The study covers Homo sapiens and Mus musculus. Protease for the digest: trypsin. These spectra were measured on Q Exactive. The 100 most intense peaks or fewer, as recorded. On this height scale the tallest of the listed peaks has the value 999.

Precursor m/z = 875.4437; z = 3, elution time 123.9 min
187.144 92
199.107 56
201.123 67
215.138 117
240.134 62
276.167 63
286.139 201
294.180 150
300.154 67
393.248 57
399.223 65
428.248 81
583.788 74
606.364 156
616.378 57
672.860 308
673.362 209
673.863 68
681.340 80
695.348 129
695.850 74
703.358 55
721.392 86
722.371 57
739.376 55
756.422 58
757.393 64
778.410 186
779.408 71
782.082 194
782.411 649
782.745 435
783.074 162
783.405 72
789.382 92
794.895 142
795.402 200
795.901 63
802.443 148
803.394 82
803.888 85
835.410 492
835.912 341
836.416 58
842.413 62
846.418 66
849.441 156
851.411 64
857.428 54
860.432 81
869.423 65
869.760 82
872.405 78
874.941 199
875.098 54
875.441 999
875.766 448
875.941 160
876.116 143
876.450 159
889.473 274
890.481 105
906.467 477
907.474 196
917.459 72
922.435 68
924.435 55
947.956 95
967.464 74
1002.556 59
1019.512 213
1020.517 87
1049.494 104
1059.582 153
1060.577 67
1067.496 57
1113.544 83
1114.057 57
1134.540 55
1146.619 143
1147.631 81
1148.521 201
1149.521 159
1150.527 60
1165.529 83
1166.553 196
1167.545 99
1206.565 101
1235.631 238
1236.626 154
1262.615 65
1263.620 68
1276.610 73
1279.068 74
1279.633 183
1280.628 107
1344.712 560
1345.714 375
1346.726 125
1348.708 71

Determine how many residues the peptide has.
25 amino acid residues.

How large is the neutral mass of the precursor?
2623.309 Da, the result of (m/z minus 1.00728) times 3.

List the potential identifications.
VGELKDDDFEKISELGAGN(deam)GGVVFK (prob. 0.98)

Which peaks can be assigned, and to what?
- 286.139: b3
- 294.180: y2
- 300.154: internal-GEL
- 393.248: y3
- 399.223: b4
- 428.248: internal-GELK
- 606.364: y6
- 695.348: b12++
- 695.850: b12++ isotope
- 721.392: y7
- 739.376: b7-H2O
- 778.410: y8
- 779.408: y8 isotope
- 803.394: b14++
- 842.413: y24+++
- 849.441: y9
- 851.411: b15-NH3++
- 869.423: p-H2O+++
- 869.760: p-H2O+++ isotope
- 872.405: b8
- 875.441: p+++
- 906.467: y10
- 907.474: y10 isotope
- 1049.494: y20++
- 1113.544: y21++
- 1148.521: b10
- 1149.521: b10 isotope
- 1150.527: b10 2nd isotope
- 1235.631: y13
- 1236.626: y13 isotope
- 1276.610: b11
- 1348.708: y14